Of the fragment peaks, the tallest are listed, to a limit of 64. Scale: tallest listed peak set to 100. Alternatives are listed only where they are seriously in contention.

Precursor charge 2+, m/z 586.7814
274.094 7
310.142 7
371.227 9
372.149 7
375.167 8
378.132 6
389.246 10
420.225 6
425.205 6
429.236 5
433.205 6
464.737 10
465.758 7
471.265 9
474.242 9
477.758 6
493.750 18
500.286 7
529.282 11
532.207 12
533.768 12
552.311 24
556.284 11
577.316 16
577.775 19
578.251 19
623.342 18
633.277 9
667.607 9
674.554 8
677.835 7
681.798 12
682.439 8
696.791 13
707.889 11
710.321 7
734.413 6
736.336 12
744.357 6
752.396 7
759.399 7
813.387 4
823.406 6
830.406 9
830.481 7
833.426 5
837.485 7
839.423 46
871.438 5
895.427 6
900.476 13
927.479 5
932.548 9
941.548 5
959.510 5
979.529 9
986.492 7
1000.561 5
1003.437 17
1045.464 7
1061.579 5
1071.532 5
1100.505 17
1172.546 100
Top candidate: ADFSEAYK(hib)R (0.90)
PTMs: hydroxyisobutyrylation on K8; Theoretical neutral mass: 1171.5510 Da; Error: -2.3 ppm; Intensity explained: 23%; Backbone bonds with an ion: 6 of 8; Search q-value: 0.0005; Protein's organism: Mus musculus; Measured neutral mass: 1171.548 Da; Residues whose order the peaks leave open: A1-D2, K8-R9
Fragment annotation: 389.246 y2, 420.225 y6(2+), 493.750 y7(2+), 532.207 b5-H2O, 552.311 y3, 577.775 precursor-H2O(2+), 623.342 y4, 752.396 y5, 839.423 y6, 986.492 y7

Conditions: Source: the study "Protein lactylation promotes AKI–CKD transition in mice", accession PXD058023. Sample: Mus musculus. Sample conditions: material: kidney. Protease: trypsin. MS/MS acquired on timsTOF Pro. Where isotope peaks gave a fragment's charge, it was converted to its singly charged m/z.